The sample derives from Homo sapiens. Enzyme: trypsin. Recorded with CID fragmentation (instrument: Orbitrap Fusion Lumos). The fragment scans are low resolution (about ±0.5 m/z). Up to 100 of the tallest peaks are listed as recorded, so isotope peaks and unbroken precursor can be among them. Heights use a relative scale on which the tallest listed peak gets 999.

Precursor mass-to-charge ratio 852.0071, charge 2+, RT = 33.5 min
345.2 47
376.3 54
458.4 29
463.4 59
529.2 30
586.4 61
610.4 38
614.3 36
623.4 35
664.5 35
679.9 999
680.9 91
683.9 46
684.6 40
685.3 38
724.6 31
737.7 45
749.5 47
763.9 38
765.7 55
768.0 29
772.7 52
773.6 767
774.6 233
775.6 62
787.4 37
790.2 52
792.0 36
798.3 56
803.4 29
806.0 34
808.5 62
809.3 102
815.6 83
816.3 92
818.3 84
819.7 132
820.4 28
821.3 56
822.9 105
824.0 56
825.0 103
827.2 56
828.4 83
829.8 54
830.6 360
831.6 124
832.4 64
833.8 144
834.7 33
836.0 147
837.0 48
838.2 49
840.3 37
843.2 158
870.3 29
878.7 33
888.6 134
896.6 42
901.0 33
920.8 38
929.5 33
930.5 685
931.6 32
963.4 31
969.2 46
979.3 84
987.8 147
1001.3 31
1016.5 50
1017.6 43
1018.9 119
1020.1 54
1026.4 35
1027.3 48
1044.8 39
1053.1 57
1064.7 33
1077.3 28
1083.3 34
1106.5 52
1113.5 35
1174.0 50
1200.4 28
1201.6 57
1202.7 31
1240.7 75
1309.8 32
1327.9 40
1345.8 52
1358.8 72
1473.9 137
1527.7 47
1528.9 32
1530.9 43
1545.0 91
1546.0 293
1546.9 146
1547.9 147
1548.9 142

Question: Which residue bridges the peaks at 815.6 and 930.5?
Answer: The spacing comes out at 114.9. That corresponds to aspartate (D), residue mass 115.0.

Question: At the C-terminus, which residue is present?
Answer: K (lysine).

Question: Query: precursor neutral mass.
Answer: M = (m/z − 1.00728) × 2 = 1702.000 Da.

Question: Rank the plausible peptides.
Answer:
#1 (tmt)-DLK(tmt)DYFSK(tmt) (confidence 0.99)

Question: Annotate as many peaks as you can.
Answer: 376.3: y1, 463.4: y2, 610.4: y3, 773.6: y4, 888.6: y5, 1358.8: y7, 679.9: y7^2, 345.2: b1, 458.4: b2, 815.6: b3, 930.5: b4, 1240.7: b6, 1327.9: b7, 1309.8: b7-18, 843.2: prec-18^2, 774.6: y4 iso1, 931.6: b4 iso1

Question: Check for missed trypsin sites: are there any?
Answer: 1: after K3.

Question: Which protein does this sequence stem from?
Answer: Heterogeneous nuclear ribonucleoprotein D0 (HNRNPD, Q14103), residues 112 to 119.

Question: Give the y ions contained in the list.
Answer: y1, y2, y3, y4, y5 and y7.